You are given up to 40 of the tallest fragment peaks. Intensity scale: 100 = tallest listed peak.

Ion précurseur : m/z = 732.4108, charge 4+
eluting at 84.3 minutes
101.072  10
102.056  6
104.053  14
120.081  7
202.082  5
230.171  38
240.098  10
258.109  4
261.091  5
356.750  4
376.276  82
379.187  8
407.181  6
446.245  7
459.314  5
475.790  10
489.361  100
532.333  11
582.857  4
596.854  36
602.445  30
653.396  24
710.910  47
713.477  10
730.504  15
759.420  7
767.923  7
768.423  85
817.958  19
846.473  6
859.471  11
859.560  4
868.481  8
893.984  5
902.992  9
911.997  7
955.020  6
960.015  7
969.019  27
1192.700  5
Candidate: (+229.16)-SEFK(+229.16)LELDDVTSNMEQIIK(+229.16)
Est. probability: 0.99
Modifications: a TMT 6/10/11-plex tag on the N-terminus, a TMT 6/10/11-plex tag on K4 and a TMT 6/10/11-plex tag on K19
Molecular formula: C121[13C]12H219N26[15N]3O41S
Intensity explained: 92%
Observed mass: 2925.614 Da
Order taken from the database: S1-E2, F3-K4, M14-E15
Fragment matches: [(376.276, "y1"), (489.361, "y2"), (602.445, "y3"), (730.504, "y4"), (446.245, "b2"), (475.790, "b4²⁺"), (532.333, "b5²⁺"), (1192.700, "b6"), (596.854, "b6²⁺"), (653.396, "b7²⁺"), (710.910, "b8²⁺"), (768.423, "b9²⁺"), (817.958, "b10²⁺"), (868.481, "b11²⁺"), (911.997, "b12²⁺"), (969.019, "b13²⁺"), (713.477, "y4-NH3"), (759.420, "b9-H2O²⁺"), (859.471, "b11-H2O²⁺"), (902.992, "b12-H2O²⁺"), (960.015, "b13-H2O²⁺"), (202.082, "int(SN)"), (240.098, "int(EQ-H2O)"), (258.109, "int(EQ)"), (261.091, "int(ME)"), (101.072, "imm. Q"), (102.056, "imm. E"), (104.053, "imm. M"), (120.081, "imm. F"), (230.171, "tag ion")]

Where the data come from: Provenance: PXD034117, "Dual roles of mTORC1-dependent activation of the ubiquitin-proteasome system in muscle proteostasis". Sample organism: Mus musculus. Sample details: material: skeletal muscle. Digestion: trypsin. Tandem mass spectra were obtained on Q Exactive HF.